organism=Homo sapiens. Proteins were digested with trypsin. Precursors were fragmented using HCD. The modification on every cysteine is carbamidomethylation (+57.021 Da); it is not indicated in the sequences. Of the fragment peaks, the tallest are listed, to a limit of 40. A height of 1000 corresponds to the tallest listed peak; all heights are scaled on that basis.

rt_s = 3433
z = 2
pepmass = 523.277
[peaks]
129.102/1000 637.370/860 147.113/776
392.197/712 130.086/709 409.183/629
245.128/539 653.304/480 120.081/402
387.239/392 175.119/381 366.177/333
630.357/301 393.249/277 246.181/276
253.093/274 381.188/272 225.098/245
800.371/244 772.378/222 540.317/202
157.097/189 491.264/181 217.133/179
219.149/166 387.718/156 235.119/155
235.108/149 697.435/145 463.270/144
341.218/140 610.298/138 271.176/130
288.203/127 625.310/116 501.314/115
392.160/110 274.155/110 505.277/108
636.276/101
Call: (carb)-LDHPFFVK
Estimated confidence: 99%
Modified residues: carbamylation on the N-terminus
Elemental formula: C51H72N12O12
Explained intensity: 75%
Fragment ions: 147.11 = y1, 246.18 = y2, 393.25 = y3, 540.32 = y4, 637.37 = y5, 387.72 = y6++, 157.10 = b1, 409.18 = b3, 653.30 = b5, 800.37 = b6, 130.09 = y1-NH3, 129.10 = a1, 381.19 = a3, 625.31 = a5, 772.38 = a6, 217.13 = internal PF-CO, 225.10 = internal DH-CO, 235.12 = internal HP, 245.13 = internal PF, 253.09 = internal DH, 392.20 = internal PFF, 491.26 = internal PFFV, 120.08 = imm(F)